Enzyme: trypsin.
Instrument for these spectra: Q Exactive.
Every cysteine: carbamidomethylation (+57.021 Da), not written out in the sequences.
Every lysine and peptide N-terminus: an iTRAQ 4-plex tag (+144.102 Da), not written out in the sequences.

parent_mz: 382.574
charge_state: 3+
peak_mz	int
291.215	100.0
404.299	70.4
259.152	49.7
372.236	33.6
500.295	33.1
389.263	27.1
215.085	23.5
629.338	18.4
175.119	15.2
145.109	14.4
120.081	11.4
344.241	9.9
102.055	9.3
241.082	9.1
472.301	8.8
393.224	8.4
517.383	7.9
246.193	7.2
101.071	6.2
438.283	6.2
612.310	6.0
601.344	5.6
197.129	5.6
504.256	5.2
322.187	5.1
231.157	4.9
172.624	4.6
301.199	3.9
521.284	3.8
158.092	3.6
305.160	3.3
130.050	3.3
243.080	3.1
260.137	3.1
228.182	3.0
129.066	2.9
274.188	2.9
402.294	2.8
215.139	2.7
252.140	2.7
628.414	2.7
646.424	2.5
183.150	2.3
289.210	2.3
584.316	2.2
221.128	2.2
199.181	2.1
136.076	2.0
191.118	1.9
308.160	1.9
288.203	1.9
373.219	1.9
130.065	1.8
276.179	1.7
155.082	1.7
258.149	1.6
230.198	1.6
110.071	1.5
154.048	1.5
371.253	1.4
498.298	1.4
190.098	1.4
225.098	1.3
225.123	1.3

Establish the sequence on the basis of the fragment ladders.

The precursor's neutral mass is 1144.700 Da, given m/z 382.574 and charge 3+.

Reading the y ions from the C-terminus, with water plus a proton (19.018) as the start:
y1 291.215: +272.197 = K(+144.10)
y2 404.299: +113.084 = L/I
y3 517.383: +113.084 = L/I
y4 646.424: +129.041 = E
Subtracting the last y ion from MH+: 499.28 = an unread stretch

b-ion series, N-terminus onward, starting at 1.007 (a proton):
b1 259.152: +258.145 = N with the terminal +144.10
b2 372.236: +113.084 = L/I
b3 500.295: +128.059 = Q
b4 629.338: +129.043 = E
What is left from the last b ion to MH+ less water: 498.36 = an unread stretch

NIQELLK matches; calculated mass 1144.706 Da. The masses do not tell L from I, so that choice is not read from the ladders.

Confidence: very strong, 99%
Assignments:
  291.215 y1
  404.299 y2
  517.383 y3
  646.424 y4
  259.152 b1
  372.236 b2
  500.295 b3
  629.338 b4
  274.188 y1-17
  628.414 y4-18
  612.310 b4-17
  231.157 a1
  344.241 a2
  472.301 a3
  601.344 a4
  101.071 immonium Q
  102.055 immonium E
  145.109 tag ion